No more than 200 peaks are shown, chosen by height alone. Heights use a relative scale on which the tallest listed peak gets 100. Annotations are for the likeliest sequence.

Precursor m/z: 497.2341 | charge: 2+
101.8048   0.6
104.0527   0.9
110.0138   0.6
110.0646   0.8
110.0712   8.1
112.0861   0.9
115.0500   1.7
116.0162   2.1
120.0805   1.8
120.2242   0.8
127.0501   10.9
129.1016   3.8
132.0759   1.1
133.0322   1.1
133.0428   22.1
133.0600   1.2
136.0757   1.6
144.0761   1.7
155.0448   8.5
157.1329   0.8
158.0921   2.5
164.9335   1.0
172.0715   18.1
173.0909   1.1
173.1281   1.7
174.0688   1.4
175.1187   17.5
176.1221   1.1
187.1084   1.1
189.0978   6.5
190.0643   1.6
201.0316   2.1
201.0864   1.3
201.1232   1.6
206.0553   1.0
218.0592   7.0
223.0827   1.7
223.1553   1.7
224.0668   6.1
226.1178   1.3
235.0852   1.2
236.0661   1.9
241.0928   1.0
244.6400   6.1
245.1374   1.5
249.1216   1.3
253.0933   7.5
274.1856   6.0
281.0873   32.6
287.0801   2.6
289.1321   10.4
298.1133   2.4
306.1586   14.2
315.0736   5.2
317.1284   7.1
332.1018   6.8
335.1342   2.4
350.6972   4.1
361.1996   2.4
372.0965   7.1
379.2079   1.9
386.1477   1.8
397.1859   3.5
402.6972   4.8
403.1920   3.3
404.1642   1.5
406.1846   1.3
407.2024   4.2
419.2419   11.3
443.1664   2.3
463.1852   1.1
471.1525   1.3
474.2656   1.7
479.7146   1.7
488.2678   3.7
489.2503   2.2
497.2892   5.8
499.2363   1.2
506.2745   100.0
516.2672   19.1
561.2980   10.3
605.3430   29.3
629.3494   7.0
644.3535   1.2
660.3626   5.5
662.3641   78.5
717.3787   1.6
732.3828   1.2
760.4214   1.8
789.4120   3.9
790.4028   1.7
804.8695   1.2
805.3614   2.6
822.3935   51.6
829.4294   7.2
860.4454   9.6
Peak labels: 104.0527 imm M | 112.0861 imm R-NH3 | 133.0428 imm C(cam) | 144.0761 a2 | 155.0448 b2-NH3 | 158.0921 y1-NH3 | 172.0715 b2 | 173.1281 int. SI-CO | 175.1187 y1 | 176.1221 y1 M+1 | 187.1084 int. VS | 190.0643 int. C(cam)G-CO | 201.1232 int. SI | 218.0592 int. C(cam)G | 289.1321 y2-NH3 | 306.1586 y2 | 315.0736 b3-NH3 | 317.1284 int. C(cam)GV | 332.1018 b3 | 372.0965 b4-NH3 | 402.6972 y7-H2O++ | 403.1920 y7-NH3++ | 419.2419 y3 | 488.2678 y4-H2O | 489.2503 y4-NH3 | 506.2745 y4 | 605.3430 y5 | 644.3535 y6-H2O | 662.3641 y6 | 805.3614 y7-NH3 | 822.3935 y7
Plausible peptides: {"GNC(cam)GVSIMR": "secure"}
Modified residues: carbamidomethylation on C3
Calculated mass: 992.4532 Da
Precursor error: +0.5 ppm
Share of listed intensity explained: 64%
Backbone bonds with an ion: 7 of 8
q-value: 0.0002
Measured neutral mass: 992.454 Da
Residues whose order the peaks leave open: G1-N2
Likely also present: HLQHLAEVSAEVR (3+), giving 274.1856 y2 | 379.2079 b3 | 474.2656 y4 | 516.2672 b4 | 561.2980 y5 | 629.3494 b5 | 660.3626 y6 | 789.4120 y7 | 829.4294 b7 | 860.4454 y8

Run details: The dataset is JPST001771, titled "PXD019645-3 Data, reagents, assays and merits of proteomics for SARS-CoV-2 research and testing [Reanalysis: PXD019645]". Recorded for this sample: material: cells. Protein digestion was performed with trypsin. Instrument | Orbitrap Fusion Lumos.